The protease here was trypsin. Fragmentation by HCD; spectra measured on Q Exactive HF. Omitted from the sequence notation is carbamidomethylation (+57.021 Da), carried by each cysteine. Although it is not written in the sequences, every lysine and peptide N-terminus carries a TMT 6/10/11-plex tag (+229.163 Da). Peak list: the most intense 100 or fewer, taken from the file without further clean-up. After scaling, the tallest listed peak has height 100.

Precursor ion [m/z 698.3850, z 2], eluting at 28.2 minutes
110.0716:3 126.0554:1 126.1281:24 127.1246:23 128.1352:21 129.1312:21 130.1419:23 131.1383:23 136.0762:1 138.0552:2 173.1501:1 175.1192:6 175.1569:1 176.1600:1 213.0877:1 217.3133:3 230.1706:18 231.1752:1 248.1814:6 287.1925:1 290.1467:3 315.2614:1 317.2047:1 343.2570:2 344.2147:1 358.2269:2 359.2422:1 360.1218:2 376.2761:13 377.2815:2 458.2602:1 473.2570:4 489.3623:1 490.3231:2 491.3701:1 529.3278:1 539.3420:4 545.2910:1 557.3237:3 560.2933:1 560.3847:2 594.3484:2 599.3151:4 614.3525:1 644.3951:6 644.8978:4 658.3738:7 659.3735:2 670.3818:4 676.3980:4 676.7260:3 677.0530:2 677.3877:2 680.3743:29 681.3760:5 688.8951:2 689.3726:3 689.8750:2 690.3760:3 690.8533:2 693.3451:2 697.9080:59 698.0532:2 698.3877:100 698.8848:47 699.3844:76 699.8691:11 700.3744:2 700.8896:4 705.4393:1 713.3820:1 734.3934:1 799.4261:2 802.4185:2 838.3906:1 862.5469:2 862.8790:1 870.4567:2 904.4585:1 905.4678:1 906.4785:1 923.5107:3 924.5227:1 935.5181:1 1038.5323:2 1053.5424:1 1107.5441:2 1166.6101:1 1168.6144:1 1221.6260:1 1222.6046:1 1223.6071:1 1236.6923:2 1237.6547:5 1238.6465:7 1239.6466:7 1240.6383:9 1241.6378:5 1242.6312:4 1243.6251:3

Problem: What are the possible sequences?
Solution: QDSLESMK
Estimated confidence: 99%

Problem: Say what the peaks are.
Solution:
126.1281 reporter
127.1246 reporter
128.1352 reporter
129.1312 reporter
130.1419 reporter
131.1383 reporter
230.1706 intact tag
231.1752 intact tag isotope
358.2269 b1
376.2761 y1
377.2815 y1 isotope
473.2570 b2
560.2933 b3
594.3484 y3
689.3726 parent-H2O²⁺
689.8750 parent-H2O²⁺ isotope
690.3760 parent-H2O²⁺ 2nd isotope
698.3877 parent²⁺
698.8848 parent²⁺ isotope
699.3844 parent²⁺ 2nd isotope
802.4185 b5
923.5107 y6
1038.5323 y7